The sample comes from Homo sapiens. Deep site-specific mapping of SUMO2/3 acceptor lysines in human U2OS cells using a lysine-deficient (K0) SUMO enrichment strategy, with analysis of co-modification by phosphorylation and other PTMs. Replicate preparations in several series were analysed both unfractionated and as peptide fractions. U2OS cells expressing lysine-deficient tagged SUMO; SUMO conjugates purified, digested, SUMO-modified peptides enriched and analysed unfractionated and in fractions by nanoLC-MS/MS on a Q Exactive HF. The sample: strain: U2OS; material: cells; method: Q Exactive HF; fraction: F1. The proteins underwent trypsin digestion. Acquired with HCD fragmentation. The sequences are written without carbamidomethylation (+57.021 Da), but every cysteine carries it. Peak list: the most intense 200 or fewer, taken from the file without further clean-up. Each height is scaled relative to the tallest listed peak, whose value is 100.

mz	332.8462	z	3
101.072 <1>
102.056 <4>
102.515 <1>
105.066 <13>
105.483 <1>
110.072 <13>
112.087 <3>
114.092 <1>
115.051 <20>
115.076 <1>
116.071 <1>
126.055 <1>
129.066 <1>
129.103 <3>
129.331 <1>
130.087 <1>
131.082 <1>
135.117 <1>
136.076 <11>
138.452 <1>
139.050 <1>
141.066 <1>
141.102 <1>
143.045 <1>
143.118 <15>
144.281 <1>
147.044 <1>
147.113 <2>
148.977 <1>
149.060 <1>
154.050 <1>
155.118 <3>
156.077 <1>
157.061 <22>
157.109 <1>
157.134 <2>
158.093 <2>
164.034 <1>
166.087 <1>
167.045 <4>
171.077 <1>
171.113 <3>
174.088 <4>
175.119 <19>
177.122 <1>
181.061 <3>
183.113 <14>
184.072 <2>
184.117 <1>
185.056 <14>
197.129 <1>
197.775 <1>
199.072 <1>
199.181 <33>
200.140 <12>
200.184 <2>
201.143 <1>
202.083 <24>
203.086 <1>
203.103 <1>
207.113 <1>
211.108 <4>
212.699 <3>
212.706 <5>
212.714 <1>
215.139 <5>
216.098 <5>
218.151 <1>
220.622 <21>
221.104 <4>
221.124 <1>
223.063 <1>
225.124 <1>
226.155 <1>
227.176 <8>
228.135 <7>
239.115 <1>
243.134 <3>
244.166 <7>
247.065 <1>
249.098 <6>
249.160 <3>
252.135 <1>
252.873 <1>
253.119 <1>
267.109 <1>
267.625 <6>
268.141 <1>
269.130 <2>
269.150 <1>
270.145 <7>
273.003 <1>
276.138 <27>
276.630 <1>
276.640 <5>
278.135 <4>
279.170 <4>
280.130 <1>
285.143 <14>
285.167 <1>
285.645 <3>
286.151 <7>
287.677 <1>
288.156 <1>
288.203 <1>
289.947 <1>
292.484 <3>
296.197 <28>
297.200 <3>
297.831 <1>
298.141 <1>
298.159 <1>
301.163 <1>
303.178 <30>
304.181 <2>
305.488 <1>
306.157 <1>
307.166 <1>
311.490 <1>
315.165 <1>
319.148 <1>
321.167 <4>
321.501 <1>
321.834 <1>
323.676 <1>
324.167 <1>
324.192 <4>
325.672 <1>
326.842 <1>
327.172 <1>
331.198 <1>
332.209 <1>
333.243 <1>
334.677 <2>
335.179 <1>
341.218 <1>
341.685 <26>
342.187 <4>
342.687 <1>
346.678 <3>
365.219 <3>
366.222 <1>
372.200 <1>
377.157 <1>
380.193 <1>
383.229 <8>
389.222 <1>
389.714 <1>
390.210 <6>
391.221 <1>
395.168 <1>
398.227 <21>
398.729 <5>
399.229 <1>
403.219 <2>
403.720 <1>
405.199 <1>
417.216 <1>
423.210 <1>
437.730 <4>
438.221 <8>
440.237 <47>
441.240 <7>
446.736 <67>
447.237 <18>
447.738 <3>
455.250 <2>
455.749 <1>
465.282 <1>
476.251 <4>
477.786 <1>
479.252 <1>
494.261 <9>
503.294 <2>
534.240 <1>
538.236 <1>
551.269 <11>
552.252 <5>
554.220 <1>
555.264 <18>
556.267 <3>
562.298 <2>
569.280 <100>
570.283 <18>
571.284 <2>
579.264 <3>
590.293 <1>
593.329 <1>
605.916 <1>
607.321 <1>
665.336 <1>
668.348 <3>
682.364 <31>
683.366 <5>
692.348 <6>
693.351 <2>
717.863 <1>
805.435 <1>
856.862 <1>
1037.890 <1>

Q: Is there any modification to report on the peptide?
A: No, nothing to report.

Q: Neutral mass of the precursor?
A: Result 995.517 Da; calc: (m/z − 1.00728) × 3.

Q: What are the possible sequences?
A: {"SNLIEHQR": 0.90, "SNLLEHQR": 0.10}
These differ only by I and L, which have the same mass.

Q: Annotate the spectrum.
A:
y1	175.119
y2	303.178
y3	440.237
y3++	220.622
y4	569.280
y4++	285.143
y5	682.364
y5++	341.685
y6++	398.227
y7++	455.250
b2	202.083
b3	315.165
y1-H2O	157.109
y1-NH3	158.093
y2-H2O	285.167
y2-NH3	286.151
y3-NH3	423.210
y4-H2O	551.269
y4-NH3	552.252
y4-H2O++	276.138
y4-NH3++	276.630
y5-NH3	665.336
y6-H2O++	389.222
y6-NH3++	389.714
y7-NH3++	446.736
b2-H2O	184.072
b2-NH3	185.056
b3-NH3	298.141
a2	174.088
p-H2O+++	326.842
p-NH3+++	327.172
internal-LI-CO	199.181
internal-NL-CO	200.140
internal-IE-CO	215.139
internal-IE-H2O	225.124
internal-LI	227.176
internal-NL	228.135
internal-EH-CO	239.115
internal-IE	243.134
internal-EH-H2O	249.098
internal-EH	267.109
internal-NLI	341.218
internal-EHQ-H2O	377.157
internal-IEH	380.193
internal-EHQ	395.168
imm Q	101.072
imm E	102.056
imm H	110.072
imm R-NH3	112.087
internal-LI-CO 13C	200.184
internal-NL-CO 13C	201.143
b2 13C	203.086
y3++ 13C	221.124
y4-H2O++ 13C	276.640
y4++ 13C	285.645
y2 13C	304.181
y5++ 13C	342.187
y5++ 13C2	342.687
y6++ 13C	398.729
y6++ 13C2	399.229
y3 13C	441.240
y7-NH3++ 13C	447.237
y7-NH3++ 13C2	447.738
y7++ 13C	455.749
y4 13C	570.283
y4 13C2	571.284
y5 13C	683.366

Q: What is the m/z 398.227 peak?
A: m/z 398.227: y6++, the last 6 residues (LIEHQR), charge 2+.

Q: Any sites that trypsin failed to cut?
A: None present.

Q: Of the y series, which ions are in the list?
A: y1, y2, y3, y4, y5, y6 and y7.